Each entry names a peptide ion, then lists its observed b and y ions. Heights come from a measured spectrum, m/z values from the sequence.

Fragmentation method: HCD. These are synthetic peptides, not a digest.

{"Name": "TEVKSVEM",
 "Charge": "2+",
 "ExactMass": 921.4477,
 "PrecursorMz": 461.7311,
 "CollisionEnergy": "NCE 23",
 "peak_mz": [150.058, 231.098, 279.101, 330.166, 387.206, 545.293, 593.296, 644.361, 692.365, 773.404, 821.407],
 "int": [62, 66, 7, 6, 19, 3, 20, 15, 100, 60, 10],
 "ann": ["y1", "b2", "y2", "b3", "b7++", "b5", "y5", "b6", "y6", "b7", "y7"]}

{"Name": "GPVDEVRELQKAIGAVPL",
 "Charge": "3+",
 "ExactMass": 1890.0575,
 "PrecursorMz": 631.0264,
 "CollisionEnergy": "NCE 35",
 "peak_mz": [155.081, 229.155, 254.150, 369.177, 626.338, 661.857, 718.399, 746.910, 753.389, 782.428, 831.962, 882.432, 995.516, 1123.574, 1251.669, 1322.706],
 "int": [9, 100, 3, 3, 2, 8, 2, 1, 2, 3, 2, 2, 5, 12, 2, 2],
 "ann": ["b2", "y2", "b3", "b4", "b11++", "b12++", "b13++", "b14++", "b7", "b15++", "b16++", "b8", "b9", "b10", "b11", "b12"]}

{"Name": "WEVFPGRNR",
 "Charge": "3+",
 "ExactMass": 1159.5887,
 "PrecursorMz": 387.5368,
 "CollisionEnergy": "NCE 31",
 "peak_mz": [175.119, 251.646, 289.162, 300.172, 316.129, 373.706, 423.241, 487.762, 502.284, 599.337, 746.406],
 "int": [17, 2, 5, 66, 5, 50, 60, 100, 3, 35, 6],
 "ann": ["y1", "y4++", "y2", "y5++", "b2", "y6++", "y7++", "y8++", "y4", "y5", "y6"]}

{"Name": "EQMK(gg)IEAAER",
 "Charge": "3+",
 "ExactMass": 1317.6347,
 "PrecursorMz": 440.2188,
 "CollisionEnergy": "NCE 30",
 "peak_mz": [175.119, 188.103, 258.108, 304.162, 375.199, 389.149, 446.236, 465.754, 531.274, 575.278, 688.362, 930.500],
 "int": [30, 2, 11, 15, 42, 3, 100, 7, 4, 97, 34, 3],
 "ann": ["y1", "y3++", "b2", "y2", "y3", "b3", "y4", "y7++", "y8++", "y5", "y6", "y7"]}

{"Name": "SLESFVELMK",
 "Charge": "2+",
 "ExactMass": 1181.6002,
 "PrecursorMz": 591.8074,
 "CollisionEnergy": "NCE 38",
 "peak_mz": [147.113, 201.123, 278.153, 330.166, 391.237, 520.280, 564.266, 619.348, 766.417, 853.449, 982.491],
 "int": [33, 100, 47, 11, 48, 50, 5, 35, 19, 40, 38],
 "ann": ["y1", "b2", "y2", "b3", "y3", "y4", "b5", "y5", "y6", "y7", "y8"]}

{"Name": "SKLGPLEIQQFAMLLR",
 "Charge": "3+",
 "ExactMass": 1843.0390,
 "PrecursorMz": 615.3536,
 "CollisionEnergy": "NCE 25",
 "peak_mz": [175.119, 216.134, 242.150, 266.667, 288.203, 329.218, 363.213, 375.720, 386.240, 401.287, 419.755, 439.749, 483.293, 483.785, 503.779, 532.328, 547.814, 560.321, 596.377, 603.365, 621.348, 656.867, 722.387, 725.419, 729.911, 750.433, 758.421, 814.963, 835.471, 838.503, 878.492, 966.562, 1006.550, 1094.620, 1312.726],
 "int": [9, 19, 10, 1, 11, 6, 6, 7, 5, 21, 7, 6, 2, 17, 11, 49, 23, 7, 10, 100, 16, 9, 2, 49, 9, 83, 6, 11, 1, 29, 64, 20, 16, 11, 2],
 "ann": ["y1", "b2", "b5++", "y4++", "y2", "b3", "b7++", "y6++", "b4", "y3", "b8++", "y7++", "b5", "b9++", "y8++", "y4", "b10++", "y9++", "b6", "y5", "b11++", "b12++", "b13++", "b7", "y12++", "y6", "y13++", "y14++", "b15++", "b8", "y7", "b9", "y8", "b10", "b12"]}